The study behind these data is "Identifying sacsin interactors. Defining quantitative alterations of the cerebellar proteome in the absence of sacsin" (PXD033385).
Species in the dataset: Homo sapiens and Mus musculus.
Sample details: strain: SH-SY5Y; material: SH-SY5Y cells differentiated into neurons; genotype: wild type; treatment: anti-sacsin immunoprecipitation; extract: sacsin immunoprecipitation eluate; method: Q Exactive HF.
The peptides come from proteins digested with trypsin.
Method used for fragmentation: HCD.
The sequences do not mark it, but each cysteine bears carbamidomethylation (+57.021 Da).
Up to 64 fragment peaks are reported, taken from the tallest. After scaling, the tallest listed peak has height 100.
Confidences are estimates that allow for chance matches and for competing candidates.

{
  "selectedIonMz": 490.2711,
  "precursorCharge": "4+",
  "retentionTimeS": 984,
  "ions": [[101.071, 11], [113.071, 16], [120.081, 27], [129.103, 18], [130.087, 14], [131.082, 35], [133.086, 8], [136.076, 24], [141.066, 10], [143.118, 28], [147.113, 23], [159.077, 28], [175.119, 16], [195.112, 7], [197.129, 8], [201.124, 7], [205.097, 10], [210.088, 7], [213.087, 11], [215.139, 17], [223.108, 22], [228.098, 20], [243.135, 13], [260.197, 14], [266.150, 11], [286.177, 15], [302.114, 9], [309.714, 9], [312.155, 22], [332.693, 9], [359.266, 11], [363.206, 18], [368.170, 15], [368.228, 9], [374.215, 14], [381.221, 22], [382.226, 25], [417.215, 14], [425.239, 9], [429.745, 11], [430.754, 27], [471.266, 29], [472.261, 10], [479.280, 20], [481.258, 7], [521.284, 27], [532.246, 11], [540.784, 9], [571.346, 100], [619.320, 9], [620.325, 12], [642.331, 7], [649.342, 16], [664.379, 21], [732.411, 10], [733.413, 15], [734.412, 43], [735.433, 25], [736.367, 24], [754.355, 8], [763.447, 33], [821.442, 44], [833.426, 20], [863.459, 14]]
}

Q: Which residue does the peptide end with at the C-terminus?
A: Arginine, R.

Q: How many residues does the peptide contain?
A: It has 18 residues.

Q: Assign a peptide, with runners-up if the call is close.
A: VPERAPLPPPAPSQFQAR, probability 0.99

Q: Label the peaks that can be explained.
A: 101.071 (imm(Q)), 120.081 (imm(F)), 175.119 (y1), 197.129 (b2), 266.150 (int. PPA), 363.206 (int. PPPA), 374.215 (y3), 382.226 (b7^2+), 417.215 (y7^2+), 430.754 (b8^2+), 479.280 (b9^2+), 521.284 (y4), 540.784 (y10-H2O^2+), 649.342 (y5), 664.379 (int. PERAPL), 763.447 (b7), 833.426 (y7)

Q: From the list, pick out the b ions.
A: b2, b7, b8 and b9.

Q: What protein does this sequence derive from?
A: Neurosecretory protein VGF (VGF, O15240, Homo sapiens), residues 217 to 234.

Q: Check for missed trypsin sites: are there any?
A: 1 found, after R4.